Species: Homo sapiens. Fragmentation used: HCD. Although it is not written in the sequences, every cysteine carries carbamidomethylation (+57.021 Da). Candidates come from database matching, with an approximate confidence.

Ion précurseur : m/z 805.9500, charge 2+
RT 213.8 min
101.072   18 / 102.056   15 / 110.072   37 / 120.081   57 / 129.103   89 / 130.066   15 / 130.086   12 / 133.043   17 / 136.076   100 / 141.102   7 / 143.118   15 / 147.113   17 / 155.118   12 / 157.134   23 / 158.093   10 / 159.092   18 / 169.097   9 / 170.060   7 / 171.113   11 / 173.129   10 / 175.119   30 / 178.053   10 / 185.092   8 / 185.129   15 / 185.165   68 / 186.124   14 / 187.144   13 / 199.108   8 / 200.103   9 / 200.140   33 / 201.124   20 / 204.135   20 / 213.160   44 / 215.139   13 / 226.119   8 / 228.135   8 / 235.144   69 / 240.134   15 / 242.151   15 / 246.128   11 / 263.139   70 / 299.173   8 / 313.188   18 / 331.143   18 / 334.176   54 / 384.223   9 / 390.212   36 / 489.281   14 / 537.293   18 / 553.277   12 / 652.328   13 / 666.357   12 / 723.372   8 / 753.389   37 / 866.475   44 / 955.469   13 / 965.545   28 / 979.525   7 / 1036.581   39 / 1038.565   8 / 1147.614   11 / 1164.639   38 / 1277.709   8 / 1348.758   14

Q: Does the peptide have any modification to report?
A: Modifications to report: none.

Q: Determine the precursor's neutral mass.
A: First m/z − 1.00728, then × 2: 1609.885 Da.

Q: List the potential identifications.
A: YVAIQAVLSLYASGR, 0.99

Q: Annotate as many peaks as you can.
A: Imm-Q = 101.072 | Imm-Y = 136.076 | int VA-28 = 143.118 | int AI-28 = 157.134 | y1-17 = 158.093 | int VA = 171.113 | int LS-28 = 173.129 | y1 = 175.119 | int AI = 185.129 | int VL-28 = 185.165 | int QA = 200.103 | int LS = 201.124 | int VL = 213.160 | a2 = 235.144 | int IQ = 242.151 | b2 = 263.139 | int QAV = 299.173 | int AIQ = 313.188 | b3 = 334.176 | int AIQA = 384.223 | y4 = 390.212 | y5 = 553.277 | y6 = 666.357 | y7 = 753.389 | y8 = 866.475 | y9 = 965.545 | y10 = 1036.581 | y11-17 = 1147.614 | y11 = 1164.639 | y12 = 1277.709 | y13 = 1348.758

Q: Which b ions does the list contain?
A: b2 and b3.

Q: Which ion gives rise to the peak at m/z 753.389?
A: You are looking at y7 at m/z 753.389, which corresponds to the last 7 residues (SLYASGR), charge 1+.

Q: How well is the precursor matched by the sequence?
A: m/z calculated: 805.9487. Resulting error: +1.6 ppm.